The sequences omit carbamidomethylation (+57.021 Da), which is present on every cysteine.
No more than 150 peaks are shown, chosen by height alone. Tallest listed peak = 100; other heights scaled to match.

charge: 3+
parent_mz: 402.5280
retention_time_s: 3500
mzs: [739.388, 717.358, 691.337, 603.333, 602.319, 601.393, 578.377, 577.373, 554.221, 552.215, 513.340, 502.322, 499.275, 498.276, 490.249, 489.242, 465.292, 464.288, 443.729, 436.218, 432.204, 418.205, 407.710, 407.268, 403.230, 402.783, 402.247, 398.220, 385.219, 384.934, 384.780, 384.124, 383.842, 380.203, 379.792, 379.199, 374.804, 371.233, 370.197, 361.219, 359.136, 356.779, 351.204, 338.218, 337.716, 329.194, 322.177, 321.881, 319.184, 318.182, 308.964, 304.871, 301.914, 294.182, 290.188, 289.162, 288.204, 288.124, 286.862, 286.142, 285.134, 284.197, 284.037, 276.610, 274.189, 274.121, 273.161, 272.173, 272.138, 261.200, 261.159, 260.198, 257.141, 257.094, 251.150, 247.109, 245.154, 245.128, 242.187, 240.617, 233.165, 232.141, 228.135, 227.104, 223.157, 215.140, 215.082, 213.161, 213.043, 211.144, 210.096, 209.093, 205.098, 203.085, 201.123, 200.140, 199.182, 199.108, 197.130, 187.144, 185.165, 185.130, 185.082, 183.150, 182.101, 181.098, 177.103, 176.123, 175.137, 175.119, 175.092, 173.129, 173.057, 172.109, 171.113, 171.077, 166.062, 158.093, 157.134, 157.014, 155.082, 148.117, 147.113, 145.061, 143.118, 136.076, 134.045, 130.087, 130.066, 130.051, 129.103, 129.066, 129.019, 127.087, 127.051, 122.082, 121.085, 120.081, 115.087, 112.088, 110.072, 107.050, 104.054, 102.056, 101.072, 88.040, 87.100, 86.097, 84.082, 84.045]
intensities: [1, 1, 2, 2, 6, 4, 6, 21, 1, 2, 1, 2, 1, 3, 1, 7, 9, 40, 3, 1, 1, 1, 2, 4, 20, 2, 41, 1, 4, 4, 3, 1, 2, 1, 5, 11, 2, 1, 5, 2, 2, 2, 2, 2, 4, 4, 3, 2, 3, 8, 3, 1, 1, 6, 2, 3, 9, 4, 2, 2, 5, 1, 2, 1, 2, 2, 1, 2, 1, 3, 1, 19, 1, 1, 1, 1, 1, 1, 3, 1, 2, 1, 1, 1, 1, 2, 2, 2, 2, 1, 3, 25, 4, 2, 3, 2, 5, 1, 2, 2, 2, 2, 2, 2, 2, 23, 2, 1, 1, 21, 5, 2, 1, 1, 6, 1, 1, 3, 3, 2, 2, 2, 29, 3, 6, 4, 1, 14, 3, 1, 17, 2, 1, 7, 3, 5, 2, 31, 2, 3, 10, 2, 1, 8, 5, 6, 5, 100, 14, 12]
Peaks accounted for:
y(1): 175.119
y(2): 289.162
y(3): 418.205
y(4): 489.242
y(4)++: 245.128
y(6): 739.388
y(6)++: 370.197
y(7)++: 443.729
b(2): 173.057
y(1)-NH3: 158.093
y(2)-NH3: 272.138
a(1): 88.040
a(2): 145.061
internal-FHI: 398.220
internal-FFH: 432.204
imm. E-H2O: 84.045
imm. L/I: 86.097
imm. E: 102.056
imm. H: 110.072
imm. R-NH3: 112.088
imm. F: 120.081
imm. L/I M+1: 87.100
imm. F M+1: 121.085
y(1) M+1: 176.123
y(4) M+1: 490.249
ID: DGFFHIAENR
Match probability: 0.99
Error: -0.3 ppm; Bond coverage: 7 of 9; Source protein: Guanine nucleotide exchange factor VAV3 (VAV3, Q9UKW4)

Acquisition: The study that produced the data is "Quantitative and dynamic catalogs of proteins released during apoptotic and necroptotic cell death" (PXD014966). Source species: Homo sapiens. Recorded for this sample: time: 3 h; method: label-free. Protease used: trypsin. Fragmentation type: HCD.